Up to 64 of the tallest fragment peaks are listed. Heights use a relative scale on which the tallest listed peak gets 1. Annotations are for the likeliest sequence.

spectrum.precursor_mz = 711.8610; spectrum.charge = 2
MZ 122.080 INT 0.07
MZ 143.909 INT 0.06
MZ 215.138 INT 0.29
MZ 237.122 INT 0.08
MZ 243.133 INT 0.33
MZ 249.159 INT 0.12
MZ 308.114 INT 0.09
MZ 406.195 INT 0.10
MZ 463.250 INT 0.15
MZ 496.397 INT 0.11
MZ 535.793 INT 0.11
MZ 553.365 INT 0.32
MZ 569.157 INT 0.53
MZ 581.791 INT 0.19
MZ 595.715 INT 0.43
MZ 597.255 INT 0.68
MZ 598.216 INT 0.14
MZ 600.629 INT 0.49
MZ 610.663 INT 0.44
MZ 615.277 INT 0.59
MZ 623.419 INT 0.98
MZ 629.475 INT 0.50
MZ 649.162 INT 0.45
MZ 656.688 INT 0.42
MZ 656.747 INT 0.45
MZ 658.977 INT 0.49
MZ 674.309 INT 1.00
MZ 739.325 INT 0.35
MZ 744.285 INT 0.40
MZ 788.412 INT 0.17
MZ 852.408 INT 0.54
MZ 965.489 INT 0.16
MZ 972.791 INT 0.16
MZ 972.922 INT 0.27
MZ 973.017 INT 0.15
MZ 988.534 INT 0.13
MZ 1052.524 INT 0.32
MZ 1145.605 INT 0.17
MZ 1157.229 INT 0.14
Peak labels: 463.25 y(4), 739.33 y(6), 852.41 y(7), 965.49 y(8), 1052.52 y(9), 243.13 b(2), 788.41 y(7)-CH4SO, 581.79 y(10)-H2O++, 215.14 a(2)
Shortlist:
* IEQSILM[+15.9949]ETNTK, 0.99
Formula: C59H103N15O23S | Cleavages seen: 6 of 11 | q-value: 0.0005 | Taxon: Spironucleus salmonicida | Precursor neutral mass: 1421.707 Da

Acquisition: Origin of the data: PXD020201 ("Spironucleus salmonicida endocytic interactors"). Source species: Spironucleus salmonicida. Experimental condition: extract: native anti-HA co-immunoprecipitation eluate. Digestion of the proteins employed trypsin. The data come from Orbitrap Fusion Lumos.